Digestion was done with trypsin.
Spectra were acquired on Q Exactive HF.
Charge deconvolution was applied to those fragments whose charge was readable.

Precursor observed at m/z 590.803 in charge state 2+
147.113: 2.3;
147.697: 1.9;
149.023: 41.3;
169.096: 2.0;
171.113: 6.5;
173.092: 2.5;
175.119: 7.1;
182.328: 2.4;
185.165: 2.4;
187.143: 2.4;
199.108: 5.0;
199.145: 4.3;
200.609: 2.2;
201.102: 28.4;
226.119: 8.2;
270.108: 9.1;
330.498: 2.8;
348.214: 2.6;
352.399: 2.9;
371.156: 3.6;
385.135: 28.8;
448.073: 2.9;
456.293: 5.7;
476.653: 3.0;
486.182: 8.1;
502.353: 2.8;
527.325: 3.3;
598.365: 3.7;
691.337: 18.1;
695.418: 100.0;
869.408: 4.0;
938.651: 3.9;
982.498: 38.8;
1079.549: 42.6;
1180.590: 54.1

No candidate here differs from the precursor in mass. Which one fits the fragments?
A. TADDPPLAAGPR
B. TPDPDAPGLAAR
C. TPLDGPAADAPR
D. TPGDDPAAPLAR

Final answer: D, TPGDDPAAPLAR. Count of matched b and y ions: 3 for A, 4 for B, 5 for C and 11 for D.

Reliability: high
Peak assignments: internal PA at 169.096; a2 at 171.113; y1 at 175.119; b2 at 199.108; internal PGD at 270.108; y7 2+ at 348.214; b4 at 371.156; internal PGDD at 385.135; y4 at 456.293; b5 at 486.182; y5 at 527.325; y6 at 598.365; y7 at 695.418; y10 at 982.498; y11 at 1079.549; prec at 1180.590